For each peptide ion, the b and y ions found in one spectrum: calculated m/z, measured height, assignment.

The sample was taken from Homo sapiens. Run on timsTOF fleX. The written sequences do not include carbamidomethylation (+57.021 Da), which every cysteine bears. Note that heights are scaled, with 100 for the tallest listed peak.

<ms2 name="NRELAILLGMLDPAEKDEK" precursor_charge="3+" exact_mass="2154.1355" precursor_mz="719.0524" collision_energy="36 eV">
<mz>719.357 810.483 923.567 931.437 940.501 980.589 1044.521 1111.629</mz>
<height>100 12 28 25 55 58 40 55</height>
<assignment>"y6" "b7" "b8" "y8" "b17^2" "b9" "y9" "b10"</assignment>
</ms2>

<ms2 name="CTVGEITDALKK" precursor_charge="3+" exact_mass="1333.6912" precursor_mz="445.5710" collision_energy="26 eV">
<mz>660.302 761.350 917.530 974.552 1073.620</mz>
<height>50 100 40 93 64</height>
<assignment>"b6" "b7" "y8" "y9" "y10"</assignment>
</ms2>

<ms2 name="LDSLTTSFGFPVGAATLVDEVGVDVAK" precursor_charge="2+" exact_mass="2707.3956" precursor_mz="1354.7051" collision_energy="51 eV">
<mz>816.446 865.430 922.452 931.473 1030.542 1069.520</mz>
<height>100 35 81 90 68 97</height>
<assignment>"y8" "b8" "b9" "y9" "y10" "b10"</assignment>
</ms2>

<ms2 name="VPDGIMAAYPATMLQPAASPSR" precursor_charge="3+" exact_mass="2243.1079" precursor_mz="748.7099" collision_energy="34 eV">
<mz>813.421 816.414 918.439 926.505 1057.546 1086.529</mz>
<height>17 62 100 51 44 36</height>
<assignment>"y8" "y16^2" "b9" "y9" "y10" "b11"</assignment>
</ms2>

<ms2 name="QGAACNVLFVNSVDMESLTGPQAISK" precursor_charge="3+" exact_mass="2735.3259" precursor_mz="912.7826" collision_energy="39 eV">
<mz>801.446 914.531 961.456 1001.563 1060.524</mz>
<height>76 100 93 24 54</height>
<assignment>"y8" "y9" "b9" "y10" "b10"</assignment>
</ms2>

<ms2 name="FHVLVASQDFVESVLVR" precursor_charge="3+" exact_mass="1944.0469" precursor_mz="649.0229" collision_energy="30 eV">
<mz>730.364 801.483 882.483 948.551 997.510 1063.578 1144.579</mz>
<height>27 95 100 90 100 55 25</height>
<assignment>"b13^2" "y7" "b8" "y8" "b9" "y9" "b10"</assignment>
</ms2>

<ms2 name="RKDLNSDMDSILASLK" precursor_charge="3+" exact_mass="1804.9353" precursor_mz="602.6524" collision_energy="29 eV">
<mz>846.493 960.457 977.534 1092.561 1179.593</mz>
<height>27 73 100 27 62</height>
<assignment>"y8" "b8" "y9" "y10" "y11"</assignment>
</ms2>